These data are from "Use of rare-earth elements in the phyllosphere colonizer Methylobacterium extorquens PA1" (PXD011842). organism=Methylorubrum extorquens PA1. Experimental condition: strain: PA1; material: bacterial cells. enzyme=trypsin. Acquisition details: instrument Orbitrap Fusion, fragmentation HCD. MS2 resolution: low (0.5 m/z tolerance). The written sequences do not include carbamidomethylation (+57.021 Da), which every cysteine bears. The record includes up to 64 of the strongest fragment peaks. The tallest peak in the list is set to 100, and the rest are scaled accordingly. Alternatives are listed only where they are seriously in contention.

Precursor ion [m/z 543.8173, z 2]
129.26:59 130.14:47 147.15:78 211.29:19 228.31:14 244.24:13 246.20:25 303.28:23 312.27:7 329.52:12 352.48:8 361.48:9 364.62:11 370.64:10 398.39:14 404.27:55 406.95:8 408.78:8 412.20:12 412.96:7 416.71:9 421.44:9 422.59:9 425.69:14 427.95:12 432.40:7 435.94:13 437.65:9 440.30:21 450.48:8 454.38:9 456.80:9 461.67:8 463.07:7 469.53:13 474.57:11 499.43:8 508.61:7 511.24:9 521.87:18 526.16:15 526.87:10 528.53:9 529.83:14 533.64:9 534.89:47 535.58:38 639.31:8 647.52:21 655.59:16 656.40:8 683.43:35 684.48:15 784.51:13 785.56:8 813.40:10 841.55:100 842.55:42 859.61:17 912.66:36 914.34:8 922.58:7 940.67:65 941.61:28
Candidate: ARVLNETGVK, 0.99
Monoisotopic mass: 1085.6193 Da; Share of listed intensity explained: 56%; Backbone bonds with an ion: 7 of 9
What each peak is: 147.15 is y1 | 246.20 is y2 | 303.28 is y3 | 404.27 is y4 | 647.52 is y6 | 859.61 is y8 | 508.61 is y9(2+) | 228.31 is b2 | 440.30 is b4 | 683.43 is b6 | 784.51 is b7 | 841.55 is b8 | 940.67 is b9 | 129.26 is y1-18 | 922.58 is b9-18 | 421.44 is b8(2+) or y8-18(2+) | 534.89 is prec-18(2+) | 684.48 is b6+i | 785.56 is b7+i | 842.55 is b8+i | 941.61 is b9+i